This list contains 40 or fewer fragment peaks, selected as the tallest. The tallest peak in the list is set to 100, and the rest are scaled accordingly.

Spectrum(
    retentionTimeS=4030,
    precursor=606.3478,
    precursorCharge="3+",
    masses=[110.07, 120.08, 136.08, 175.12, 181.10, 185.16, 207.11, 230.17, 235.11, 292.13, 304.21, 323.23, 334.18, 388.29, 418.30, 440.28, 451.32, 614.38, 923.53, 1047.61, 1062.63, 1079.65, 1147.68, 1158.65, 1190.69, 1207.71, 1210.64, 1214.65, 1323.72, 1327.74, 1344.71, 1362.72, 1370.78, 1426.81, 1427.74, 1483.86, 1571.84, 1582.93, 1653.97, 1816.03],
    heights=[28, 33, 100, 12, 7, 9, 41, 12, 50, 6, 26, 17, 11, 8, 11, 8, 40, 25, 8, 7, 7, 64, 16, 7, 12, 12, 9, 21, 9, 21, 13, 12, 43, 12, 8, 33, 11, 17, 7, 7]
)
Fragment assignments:
| m/z | ion |
|---|---|
| 175.12 | y(1) +R |
| 304.21 | y(2)++ +K(tmtpro) |
| 1079.65 | y(6) |
| 1207.71 | y(7) +Q |
| 1370.78 | y(8) +Y |
| 1483.86 | y(9) +L |
| 1582.93 | y(10) +V |
| 1653.97 | y(11) +A |
| 235.11 | b(2) +YA |
| 334.18 | b(3) +V |
| 1062.63 | y(6)-NH3 |
| 1190.69 | y(7)-NH3 |
| 207.11 | a(2) |
| 292.13 | YQ internal |
| 120.08 | immonium F |
| 136.08 | immonium Y |
Suggested sequence: YAVLYQPLFDK(tmtpro)R
How sure: 0.99
Other candidates: none in contention
Monoisotopic mass: 1816.0208 Da
Precursor error: +0.4 ppm
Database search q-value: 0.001
Order not fixed by the main ion series: P7-D10

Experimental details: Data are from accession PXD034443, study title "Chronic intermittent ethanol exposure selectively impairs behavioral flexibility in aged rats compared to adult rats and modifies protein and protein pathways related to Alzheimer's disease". Material from Rattus norvegicus was analysed. Experimental condition: material: hippocampus; time: young adult (8 weeks old at start); tmt mix: ethanol gavage and water gavage rats; fraction: 13. For digestion, trypsin was used. The mass spectrometer used for acquisition was Q Exactive HF.